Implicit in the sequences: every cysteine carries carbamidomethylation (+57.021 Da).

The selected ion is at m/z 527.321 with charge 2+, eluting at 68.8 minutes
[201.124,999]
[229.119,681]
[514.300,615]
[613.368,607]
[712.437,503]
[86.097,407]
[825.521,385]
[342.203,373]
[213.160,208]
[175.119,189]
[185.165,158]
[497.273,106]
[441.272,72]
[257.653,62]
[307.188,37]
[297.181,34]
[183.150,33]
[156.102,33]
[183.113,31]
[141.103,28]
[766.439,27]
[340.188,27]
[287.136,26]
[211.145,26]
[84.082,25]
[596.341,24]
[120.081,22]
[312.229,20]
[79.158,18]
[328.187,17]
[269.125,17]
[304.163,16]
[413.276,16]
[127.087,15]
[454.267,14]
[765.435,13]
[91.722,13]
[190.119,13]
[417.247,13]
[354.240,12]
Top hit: DILVVPIER
ID confidence: very high, 99%
Could also be: n/a
Modified residues: none; Formula: C48H84N12O14; Matched intensity: 94%; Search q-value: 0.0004; Order taken from the database: D1-I2
Annotated peaks: 86.097 is L/I immonium; 175.119 is y1; 183.150 is int(PI-CO); 185.165 is int(LV-CO); 201.124 is a2; 211.145 is int(PI); 213.160 is int(LV); 229.119 is b2; 257.653 is y4 2+; 287.136 is y2-NH3; 304.163 is y2; 307.188 is y5 2+; 312.229 is int(LVV); 340.188 is int(PIE); 342.203 is b3; 413.276 is a4; 417.247 is y3; 441.272 is b4; 497.273 is y4-NH3; 514.300 is y4; 596.341 is y5-NH3; 613.368 is y5; 712.437 is y6; 825.521 is y7

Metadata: Sample species: Methanococcus maripaludis. Experimental condition: strain: JJ (DSM 2067); genome: CP026606; material: cells; medium: McSe medium. Enzyme: trypsin. Run on Q Exactive, fragmented with HCD.